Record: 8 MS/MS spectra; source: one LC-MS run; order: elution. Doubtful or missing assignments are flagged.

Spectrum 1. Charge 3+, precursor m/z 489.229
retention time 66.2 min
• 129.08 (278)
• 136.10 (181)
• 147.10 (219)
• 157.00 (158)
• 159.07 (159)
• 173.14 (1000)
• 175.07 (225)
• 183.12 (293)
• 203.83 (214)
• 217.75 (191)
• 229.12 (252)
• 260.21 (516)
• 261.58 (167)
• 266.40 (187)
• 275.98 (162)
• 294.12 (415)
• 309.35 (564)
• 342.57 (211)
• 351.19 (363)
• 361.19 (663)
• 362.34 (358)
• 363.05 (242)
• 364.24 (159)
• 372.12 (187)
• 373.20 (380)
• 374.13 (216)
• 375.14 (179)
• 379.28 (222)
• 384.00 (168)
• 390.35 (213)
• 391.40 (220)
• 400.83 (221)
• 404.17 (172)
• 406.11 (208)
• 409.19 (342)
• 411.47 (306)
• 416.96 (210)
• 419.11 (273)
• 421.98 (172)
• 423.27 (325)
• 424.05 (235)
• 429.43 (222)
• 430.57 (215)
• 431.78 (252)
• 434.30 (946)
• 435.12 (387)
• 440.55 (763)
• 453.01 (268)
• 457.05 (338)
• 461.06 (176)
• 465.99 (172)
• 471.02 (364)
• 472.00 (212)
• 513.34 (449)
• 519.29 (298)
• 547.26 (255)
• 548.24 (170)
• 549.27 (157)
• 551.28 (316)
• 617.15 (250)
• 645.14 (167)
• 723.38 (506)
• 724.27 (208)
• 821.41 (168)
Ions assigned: 147.10 [y1], 373.20 [y3], 821.41 [y7], 411.47 [y7^2], 294.12 [b2], 461.06 [b3], 645.14 [b5], 440.55 [b11^3], 513.34 [y5-H3PO4], 434.30 [b4-H3PO4], 217.75 [b4-H3PO4^2], 379.28 [b7-H3PO4^2], 129.08 [a1 or y1-H2O], 547.26 [b9^2 or b5-H3PO4], 435.12 [b4-H3PO4 isotope]
Peptide candidates:
1. RHS(ph)AIPLGT(ph)PEK - 99%
Theoretical neutral mass: 1464.6527 Da; Intensity explained: 28%; Precursor neutral mass: 1464.665 Da; Stretches of unproven order: R1-H2, A4-I5, P6-T9, P10-E11

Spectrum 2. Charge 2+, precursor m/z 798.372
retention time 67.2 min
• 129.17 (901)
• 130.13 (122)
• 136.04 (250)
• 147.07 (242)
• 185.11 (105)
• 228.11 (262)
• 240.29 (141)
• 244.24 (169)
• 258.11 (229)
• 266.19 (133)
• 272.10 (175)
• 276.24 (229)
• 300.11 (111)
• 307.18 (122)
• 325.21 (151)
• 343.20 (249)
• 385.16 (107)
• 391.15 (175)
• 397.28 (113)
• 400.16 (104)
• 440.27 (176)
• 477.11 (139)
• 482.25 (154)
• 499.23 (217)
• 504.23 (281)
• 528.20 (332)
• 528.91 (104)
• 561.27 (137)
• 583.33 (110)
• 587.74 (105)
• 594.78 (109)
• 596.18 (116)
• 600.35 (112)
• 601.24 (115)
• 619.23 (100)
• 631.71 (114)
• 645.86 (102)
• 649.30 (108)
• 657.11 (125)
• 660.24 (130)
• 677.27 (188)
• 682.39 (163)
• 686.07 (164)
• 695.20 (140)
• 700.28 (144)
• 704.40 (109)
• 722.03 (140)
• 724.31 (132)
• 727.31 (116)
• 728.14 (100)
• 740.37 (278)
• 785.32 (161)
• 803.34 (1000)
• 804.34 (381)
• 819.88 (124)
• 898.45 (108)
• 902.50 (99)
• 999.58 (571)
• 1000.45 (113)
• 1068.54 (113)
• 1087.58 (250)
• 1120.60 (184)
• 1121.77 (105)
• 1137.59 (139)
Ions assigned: 147.07 [y1], 276.24 [y2], 391.15 [y3], 504.23 [y4], 619.23 [y5], 803.34 [y7], 902.50 [y8], 999.58 [y9], 228.11 [b2], 343.20 [b3], 129.17 [y1-H2O], 258.11 [y2-H2O], 601.24 [y5-H2O], 785.32 [y7-H2O], 1068.54 [y10-H3PO4], 325.21 [b3-H2O], 499.23 [b5-H3PO4], 596.18 [b6-H3PO4], 677.27 [b6-NH3], 440.27 [b9-H3PO4^2], 804.34 [y7 isotope], 1000.45 [y9 isotope]
Peptide candidates:
1. VKDSS(ph)PVPSDLDEK - 70%
2. VKDS(ph)SPVPSDLDEK - 30%
Precursor neutral mass: 1594.729 Da

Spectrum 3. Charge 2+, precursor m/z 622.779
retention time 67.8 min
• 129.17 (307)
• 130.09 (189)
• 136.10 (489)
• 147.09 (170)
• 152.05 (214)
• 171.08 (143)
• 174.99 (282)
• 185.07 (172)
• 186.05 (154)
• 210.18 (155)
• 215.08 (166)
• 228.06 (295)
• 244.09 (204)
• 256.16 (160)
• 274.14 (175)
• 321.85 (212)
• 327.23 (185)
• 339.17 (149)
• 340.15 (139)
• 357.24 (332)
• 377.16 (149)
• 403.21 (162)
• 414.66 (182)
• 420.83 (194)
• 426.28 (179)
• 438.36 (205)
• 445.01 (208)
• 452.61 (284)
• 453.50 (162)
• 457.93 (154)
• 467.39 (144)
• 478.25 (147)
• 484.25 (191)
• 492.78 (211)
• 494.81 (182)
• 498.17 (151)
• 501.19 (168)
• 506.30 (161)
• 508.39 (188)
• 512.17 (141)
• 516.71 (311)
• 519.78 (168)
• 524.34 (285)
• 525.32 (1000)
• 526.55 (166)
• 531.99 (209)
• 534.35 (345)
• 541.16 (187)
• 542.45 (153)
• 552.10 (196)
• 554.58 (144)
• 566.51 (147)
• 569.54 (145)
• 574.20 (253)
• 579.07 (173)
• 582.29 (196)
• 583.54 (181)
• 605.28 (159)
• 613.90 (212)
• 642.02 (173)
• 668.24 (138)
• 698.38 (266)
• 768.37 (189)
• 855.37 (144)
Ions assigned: 147.09 [y1], 357.24 [y3], 524.34 [y4], 698.38 [y6], 274.14 [b3], 129.17 [y1-H2O], 426.28 [y4-H3PO4], 506.30 [y4-H2O], 516.71 [y11-H3PO4^2], 256.16 [b3-H2O], 613.90 [p-H2O^2]
Peptide candidates:
1. DGTSSVSSS(ph)PIK - 90%
2. DGTSSVS(ph)SSPIK - 5%
Theoretical neutral mass: 1243.5333 Da; Intensity explained: 19%; Precursor neutral mass: 1243.543 Da; Stretches of unproven order: D1-T3, S4-V6, P10-I11

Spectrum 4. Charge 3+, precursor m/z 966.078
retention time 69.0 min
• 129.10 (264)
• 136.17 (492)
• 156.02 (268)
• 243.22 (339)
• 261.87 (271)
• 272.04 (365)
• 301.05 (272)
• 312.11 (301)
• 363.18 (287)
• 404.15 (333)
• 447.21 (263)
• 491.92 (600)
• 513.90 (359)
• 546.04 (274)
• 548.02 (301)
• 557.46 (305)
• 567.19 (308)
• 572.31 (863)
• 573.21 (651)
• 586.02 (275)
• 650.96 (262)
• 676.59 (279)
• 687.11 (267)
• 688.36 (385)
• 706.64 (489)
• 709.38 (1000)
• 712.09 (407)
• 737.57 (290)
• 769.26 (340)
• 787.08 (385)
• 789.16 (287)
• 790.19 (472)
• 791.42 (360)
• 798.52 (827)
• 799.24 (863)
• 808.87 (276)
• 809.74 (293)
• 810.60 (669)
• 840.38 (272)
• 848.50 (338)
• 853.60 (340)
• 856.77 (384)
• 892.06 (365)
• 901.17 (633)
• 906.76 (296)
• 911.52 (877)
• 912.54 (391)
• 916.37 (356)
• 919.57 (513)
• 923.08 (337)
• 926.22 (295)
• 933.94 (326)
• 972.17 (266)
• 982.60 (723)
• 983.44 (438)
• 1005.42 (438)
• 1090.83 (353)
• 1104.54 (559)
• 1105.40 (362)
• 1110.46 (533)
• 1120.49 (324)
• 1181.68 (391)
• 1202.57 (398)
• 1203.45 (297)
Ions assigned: 572.31 [y5], 709.38 [y6], 810.60 [y7], 911.52 [y8], 982.60 [y9], 1110.46 [y10], 1181.68 [y11], 799.24 [y16^2], 848.50 [y17^2], 892.06 [y18^2], 650.96 [b12^2], 737.57 [b15-H3PO4^2], 809.74 [b17-H3PO4^2], 912.54 [y8 isotope], 983.44 [y9 isotope]
Peptide candidates:
1. S(ph)AGDDNLS(ph)GHSVPSSGSAQATTHQTAPR - 70%
2. SAGDDNLS(ph)GHS(ph)VPSSGSAQATTHQTAPR - 10%
3. S(ph)AGDDNLSGHS(ph)VPSSGSAQATTHQTAPR - 5%
Precursor neutral mass: 2895.212 Da

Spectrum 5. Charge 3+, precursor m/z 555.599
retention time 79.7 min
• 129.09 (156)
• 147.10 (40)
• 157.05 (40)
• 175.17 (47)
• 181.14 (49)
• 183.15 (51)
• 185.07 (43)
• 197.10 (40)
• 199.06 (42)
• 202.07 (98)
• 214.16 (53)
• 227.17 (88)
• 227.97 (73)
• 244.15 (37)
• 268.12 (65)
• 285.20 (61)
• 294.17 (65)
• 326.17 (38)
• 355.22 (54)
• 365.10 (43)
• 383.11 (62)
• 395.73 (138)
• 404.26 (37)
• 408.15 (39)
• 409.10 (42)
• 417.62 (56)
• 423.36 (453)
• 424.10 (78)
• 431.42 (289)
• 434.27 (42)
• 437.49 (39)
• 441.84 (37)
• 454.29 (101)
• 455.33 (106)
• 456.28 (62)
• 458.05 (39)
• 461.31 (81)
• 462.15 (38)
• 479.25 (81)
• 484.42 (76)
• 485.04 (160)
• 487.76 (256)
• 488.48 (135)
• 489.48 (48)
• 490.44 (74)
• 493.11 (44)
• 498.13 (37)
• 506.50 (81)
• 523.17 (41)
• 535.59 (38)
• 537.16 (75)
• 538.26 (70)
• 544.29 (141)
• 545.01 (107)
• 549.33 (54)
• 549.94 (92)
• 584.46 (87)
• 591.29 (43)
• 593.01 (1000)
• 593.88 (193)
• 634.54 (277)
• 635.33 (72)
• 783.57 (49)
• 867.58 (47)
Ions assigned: 175.17 [y1], 455.33 [y3], 423.36 [y6^2], 202.07 [b2], 383.11 [b3], 244.15 [y2-H3PO4], 454.29 [y4-H3PO4], 591.29 [y5-H3PO4], 431.42 [y8-H3PO4^2], 487.76 [y9-H3PO4^2], 544.29 [y10-H3PO4^2], 584.46 [y10-H2O^2], 185.07 [b2-NH3], 285.20 [b3-H3PO4], 365.10 [b3-H2O], 549.94 [p-H2O^3]
Peptide candidates:
1. SNT(ph)PLLGGRHPLS(ph)R - 95%
Theoretical neutral mass: 1663.7597 Da; Intensity explained: 31%; Precursor neutral mass: 1663.775 Da; Stretches of unproven order: S1-N2, P4-G8, R9-P11, L12-S13

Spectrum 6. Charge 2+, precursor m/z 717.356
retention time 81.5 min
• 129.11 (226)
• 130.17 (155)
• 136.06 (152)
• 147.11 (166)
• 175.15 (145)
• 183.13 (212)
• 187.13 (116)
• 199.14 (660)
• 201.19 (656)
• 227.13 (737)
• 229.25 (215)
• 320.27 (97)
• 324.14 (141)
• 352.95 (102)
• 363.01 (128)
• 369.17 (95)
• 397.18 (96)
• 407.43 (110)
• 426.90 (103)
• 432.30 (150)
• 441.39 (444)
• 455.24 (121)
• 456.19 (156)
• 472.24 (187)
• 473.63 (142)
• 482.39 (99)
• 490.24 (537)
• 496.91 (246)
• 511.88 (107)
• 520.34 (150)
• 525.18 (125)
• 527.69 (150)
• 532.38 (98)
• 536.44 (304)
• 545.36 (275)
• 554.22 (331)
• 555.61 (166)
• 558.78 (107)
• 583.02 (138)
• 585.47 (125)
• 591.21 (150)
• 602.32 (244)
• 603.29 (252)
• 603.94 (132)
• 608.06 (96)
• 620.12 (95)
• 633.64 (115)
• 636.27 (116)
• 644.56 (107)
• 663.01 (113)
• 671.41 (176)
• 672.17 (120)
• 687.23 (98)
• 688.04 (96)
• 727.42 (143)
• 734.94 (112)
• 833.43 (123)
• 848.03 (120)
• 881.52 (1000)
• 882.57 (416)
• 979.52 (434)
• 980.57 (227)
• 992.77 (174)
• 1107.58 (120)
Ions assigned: 147.11 [y1], 602.32 [y5], 979.52 [y8], 490.24 [y8^2], 603.29 [y10^2], 229.25 [b2], 455.24 [b4], 129.11 [y1-H2O], 671.41 [y6-H3PO4], 881.52 [y8-H3PO4], 441.39 [y8-H3PO4^2], 1107.58 [y10-H3PO4], 201.19 [a2], 980.57 [y8 isotope]
Peptide candidates:
1. DLPEPIS(ph)PETKK - 90%
2. DLPEPISPET(ph)KK - 10%
Theoretical neutral mass: 1432.6851 Da; Intensity explained: 36%; Precursor neutral mass: 1432.697 Da; Stretches of unproven order: D1-L2, P3-E4, P5-S7, P8-K11

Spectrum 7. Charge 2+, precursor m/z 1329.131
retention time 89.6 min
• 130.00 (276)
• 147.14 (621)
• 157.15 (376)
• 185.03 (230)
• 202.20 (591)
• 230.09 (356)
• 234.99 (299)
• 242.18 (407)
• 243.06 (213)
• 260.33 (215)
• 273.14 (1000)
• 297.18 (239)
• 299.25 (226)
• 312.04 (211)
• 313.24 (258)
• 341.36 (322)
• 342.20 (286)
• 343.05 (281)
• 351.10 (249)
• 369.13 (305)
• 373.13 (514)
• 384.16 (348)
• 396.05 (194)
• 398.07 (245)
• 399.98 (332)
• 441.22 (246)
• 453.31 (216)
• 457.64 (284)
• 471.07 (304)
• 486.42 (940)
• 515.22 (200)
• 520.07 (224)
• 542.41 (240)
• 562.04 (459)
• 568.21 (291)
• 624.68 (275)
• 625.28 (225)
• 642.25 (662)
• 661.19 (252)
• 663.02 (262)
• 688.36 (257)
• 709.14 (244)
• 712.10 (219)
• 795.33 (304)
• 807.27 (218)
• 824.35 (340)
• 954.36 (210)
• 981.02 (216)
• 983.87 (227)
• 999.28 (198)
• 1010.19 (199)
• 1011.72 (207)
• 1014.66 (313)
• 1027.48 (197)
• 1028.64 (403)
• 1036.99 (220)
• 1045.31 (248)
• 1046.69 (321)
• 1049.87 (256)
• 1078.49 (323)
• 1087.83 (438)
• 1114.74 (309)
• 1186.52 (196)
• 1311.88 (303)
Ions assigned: 147.14 [y1], 260.33 [y2], 373.13 [y3], 486.42 [y4], 1046.69 [y9], 202.20 [b2], 273.14 [b3], 642.25 [b7], 242.18 [y2-H2O], 1087.83 [y20-H3PO4^2], 185.03 [b2-NH3], 369.13 [b4-NH3], 625.28 [b7-NH3]
Peptide candidates:
1. SNAIGAQTQSNKET(ph)TSDNEDLLIK - 35%
2. SNAIGAQTQSNKETT(ph)SDNEDLLIK - 30%
3. SNAIGAQTQSNKETTS(ph)DNEDLLIK - 15%
4. SNAIGAQTQS(ph)NKETTSDNEDLLIK - 5%
Precursor neutral mass: 2656.247 Da

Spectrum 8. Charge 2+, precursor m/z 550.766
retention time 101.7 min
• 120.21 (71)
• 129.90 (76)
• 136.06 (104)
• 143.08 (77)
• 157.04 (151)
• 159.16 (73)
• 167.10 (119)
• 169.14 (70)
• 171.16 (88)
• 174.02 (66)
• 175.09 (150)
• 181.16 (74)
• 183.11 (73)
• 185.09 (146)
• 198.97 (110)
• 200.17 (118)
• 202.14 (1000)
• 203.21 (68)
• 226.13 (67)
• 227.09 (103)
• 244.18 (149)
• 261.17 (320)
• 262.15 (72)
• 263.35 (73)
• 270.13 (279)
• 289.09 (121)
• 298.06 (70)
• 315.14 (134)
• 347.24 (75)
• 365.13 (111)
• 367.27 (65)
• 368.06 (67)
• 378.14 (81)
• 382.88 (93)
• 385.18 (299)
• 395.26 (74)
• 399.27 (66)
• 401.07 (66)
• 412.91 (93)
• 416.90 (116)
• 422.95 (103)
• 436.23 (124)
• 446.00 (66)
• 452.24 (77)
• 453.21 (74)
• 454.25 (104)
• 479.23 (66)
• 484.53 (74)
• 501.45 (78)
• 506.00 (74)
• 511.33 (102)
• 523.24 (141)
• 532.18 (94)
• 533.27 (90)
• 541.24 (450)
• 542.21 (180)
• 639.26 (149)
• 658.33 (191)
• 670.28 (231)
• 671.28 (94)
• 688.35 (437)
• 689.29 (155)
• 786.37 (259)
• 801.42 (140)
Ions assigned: 175.09 [y1], 385.18 [y3], 639.26 [y5], 786.37 [y6], 202.14 [b2], 315.14 [b3], 157.04 [y1-H2O], 270.13 [y2-H2O], 367.27 [y3-H2O], 454.25 [y4-H3PO4], 541.24 [y5-H3PO4], 688.35 [y6-H3PO4], 801.42 [y7-H3PO4], 185.09 [b2-NH3], 298.06 [b3-NH3], 532.18 [b5-NH3], 174.02 [a2], 542.21 [y5-H3PO4 isotope], 689.29 [y6-H3PO4 isotope]
Peptide candidates:
1. SNIFSS(ph)PIR - 95%
Theoretical neutral mass: 1099.5063 Da; Intensity explained: 49%; Precursor neutral mass: 1099.517 Da; Stretches of unproven order: S1-N2, S5-S6, P7-I8

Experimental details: The sample was sourced from Saccharomyces cerevisiae. The study examines how the TORC1 regulators Ait1, Gcn2 and SEAC/GATOR tune TORC1 signalling in budding yeast as cells shift from glutamine to proline medium and then to complete nitrogen starvation. Phosphoproteomics, with total protein measured from the enrichment flow-through, is compared across mutant strains and nitrogen conditions. Proteins reduced/alkylated (TCEP, iodoacetamide), digested with LysC then trypsin, C18 desalted, phosphopeptides enriched with Ti(IV)-IMAC (flow-through kept for total protein); label-free LC-MS/MS on Orbitrap Fusion Lumos. Proteins were subjected to digestion with trypsin. The instrument used was Orbitrap Fusion Lumos. Fragment m/z values are accurate only to about 0.5.